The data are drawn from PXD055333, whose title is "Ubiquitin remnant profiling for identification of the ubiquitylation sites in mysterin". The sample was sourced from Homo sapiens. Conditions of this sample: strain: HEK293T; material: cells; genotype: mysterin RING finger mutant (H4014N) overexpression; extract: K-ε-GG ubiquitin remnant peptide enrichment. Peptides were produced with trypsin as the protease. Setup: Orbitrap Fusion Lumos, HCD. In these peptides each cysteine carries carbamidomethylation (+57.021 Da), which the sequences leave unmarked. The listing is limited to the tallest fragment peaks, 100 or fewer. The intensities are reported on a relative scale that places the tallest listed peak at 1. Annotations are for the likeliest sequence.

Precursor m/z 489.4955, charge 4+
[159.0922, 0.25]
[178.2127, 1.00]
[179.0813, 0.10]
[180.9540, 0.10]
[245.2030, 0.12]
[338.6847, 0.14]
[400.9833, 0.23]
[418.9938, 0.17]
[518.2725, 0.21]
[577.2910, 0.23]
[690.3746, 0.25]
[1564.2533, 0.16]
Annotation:
  577.2910 y3
  690.3746 y4
  518.2725 b4
  159.0922 imm W
Candidates:
1) VRDFWDGFEIICK[+114.0429]R 60%